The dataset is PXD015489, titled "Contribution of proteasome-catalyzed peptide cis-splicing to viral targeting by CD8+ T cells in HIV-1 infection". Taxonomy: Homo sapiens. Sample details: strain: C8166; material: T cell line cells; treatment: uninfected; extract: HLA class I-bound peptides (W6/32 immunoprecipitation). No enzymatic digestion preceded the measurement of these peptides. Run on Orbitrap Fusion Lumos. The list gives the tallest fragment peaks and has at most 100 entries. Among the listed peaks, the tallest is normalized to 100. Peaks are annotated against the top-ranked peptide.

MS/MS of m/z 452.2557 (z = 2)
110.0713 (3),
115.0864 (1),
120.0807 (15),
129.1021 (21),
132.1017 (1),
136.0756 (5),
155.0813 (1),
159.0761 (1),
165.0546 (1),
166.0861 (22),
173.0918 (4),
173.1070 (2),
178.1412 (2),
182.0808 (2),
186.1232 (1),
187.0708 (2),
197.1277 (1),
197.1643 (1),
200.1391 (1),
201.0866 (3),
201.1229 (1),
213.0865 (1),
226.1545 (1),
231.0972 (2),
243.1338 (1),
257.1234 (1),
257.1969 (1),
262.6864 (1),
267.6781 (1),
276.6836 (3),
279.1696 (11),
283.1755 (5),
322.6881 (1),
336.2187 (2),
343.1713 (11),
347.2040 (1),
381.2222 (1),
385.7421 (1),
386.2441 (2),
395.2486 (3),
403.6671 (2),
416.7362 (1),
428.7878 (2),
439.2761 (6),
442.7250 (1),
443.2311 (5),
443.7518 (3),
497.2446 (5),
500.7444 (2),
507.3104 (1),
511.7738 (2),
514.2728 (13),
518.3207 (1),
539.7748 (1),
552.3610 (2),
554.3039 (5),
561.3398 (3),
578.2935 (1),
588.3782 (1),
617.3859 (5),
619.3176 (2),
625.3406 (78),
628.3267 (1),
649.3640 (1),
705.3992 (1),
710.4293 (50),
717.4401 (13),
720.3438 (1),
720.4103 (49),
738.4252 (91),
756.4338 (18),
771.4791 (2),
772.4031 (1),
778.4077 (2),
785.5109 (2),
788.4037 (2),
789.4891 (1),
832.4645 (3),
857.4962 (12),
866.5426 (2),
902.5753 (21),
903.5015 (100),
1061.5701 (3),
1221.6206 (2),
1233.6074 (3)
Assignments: y1 +F at 166.0861, y2 +L at 279.1696, y5 +PGK at 561.3398, y6 +R at 717.4401, y7 +D at 832.4645, y7^2+ at 416.7362, b2 +AD at 187.0708, b3 +R at 343.1713, b5 +PG at 497.2446, b6 +K at 625.3406, b7 +L at 738.4252, b7-H2O at 720.4103, a2 at 159.0761, a7 at 710.4293, p at 903.5015, PG internal at 155.0813, GK internal at 186.1232, PGK internal at 283.1755, RPGK internal at 439.2761, imm F at 120.0807
Match: ADRPGKLF (secure)
Theoretical neutral mass: 902.4974 Da; Bond coverage: 6 of 7; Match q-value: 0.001; Order not shown by the fragments: P4-G5